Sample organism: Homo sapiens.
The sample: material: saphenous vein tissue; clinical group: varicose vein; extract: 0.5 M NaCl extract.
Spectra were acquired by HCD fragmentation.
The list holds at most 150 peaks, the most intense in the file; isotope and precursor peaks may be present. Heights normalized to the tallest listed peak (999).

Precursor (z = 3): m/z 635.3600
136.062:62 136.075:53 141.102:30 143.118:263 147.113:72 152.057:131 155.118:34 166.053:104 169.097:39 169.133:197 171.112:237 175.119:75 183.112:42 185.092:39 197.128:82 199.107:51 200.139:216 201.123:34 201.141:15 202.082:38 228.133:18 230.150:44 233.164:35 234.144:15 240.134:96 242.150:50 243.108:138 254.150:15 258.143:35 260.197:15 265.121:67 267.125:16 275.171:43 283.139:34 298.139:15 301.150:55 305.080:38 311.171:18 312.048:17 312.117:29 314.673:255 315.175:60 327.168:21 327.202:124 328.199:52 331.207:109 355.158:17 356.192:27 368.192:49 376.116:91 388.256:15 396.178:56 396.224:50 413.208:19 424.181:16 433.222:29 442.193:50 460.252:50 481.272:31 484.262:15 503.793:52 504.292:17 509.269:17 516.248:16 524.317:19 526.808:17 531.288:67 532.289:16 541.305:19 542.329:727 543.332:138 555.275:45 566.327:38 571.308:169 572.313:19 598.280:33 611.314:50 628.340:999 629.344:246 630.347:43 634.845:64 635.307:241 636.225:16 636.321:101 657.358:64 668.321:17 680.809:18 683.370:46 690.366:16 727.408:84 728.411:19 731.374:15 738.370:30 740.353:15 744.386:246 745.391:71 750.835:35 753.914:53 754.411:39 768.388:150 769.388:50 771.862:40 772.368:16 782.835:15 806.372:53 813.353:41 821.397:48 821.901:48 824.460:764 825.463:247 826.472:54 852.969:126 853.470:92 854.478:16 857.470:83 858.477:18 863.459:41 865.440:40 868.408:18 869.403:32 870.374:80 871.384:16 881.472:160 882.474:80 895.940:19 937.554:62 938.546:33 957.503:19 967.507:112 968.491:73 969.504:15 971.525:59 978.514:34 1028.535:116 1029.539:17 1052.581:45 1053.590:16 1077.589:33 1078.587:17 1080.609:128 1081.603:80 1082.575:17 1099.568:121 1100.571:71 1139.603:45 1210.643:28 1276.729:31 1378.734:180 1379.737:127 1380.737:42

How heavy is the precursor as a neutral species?
Multiplying (m/z − 1.00728) by 3 gives a neutral mass of 1903.058 Da.

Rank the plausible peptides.
AKPTKPAASDLPVPAEGVR
Est. probability: 99%

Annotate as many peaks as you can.
628.34 (y6); 824.46 (y8); 314.67 (y6^2); 825.46 (y8 M+1); 629.34 (y6 M+1); 200.14 (b2); 1378.73 (y14); 1080.61 (b11); 1379.74 (y14 M+1); 852.97 (y17^2); 327.20 (int(KPT)); 331.21 (y3); 240.13 (int(PAA)); 853.47 (y17^2 M+1); 727.41 (y7); 1081.60 (b11 M+1); 175.12 (y1); 531.29 (y5); 937.55 (y9); 315.18 (y6^2 M+1); 826.47 (y8 M+2); 753.91 (y15^2); 611.31 (y6-NH3); 460.25 (y4); 442.19 (int(PAASD)); 1139.60 (y11); 555.28 (int(PAASDL)); 1052.58 (y10); 630.35 (y6 M+2); 183.11 (b2-NH3); 1380.74 (y14 M+2); 754.41 (y15^2 M+1); 566.33 (int(PTKPAA)); 1276.73 (b13); 1210.64 (y12); 327.17 (int(PAAS)); 728.41 (y7 M+1); 355.16 (int(PAEG)); 532.29 (y5 M+1); 1053.59 (y10 M+1); 298.14 (int(PAE)); 484.26 (b10^2); 201.14 (b2 M+1)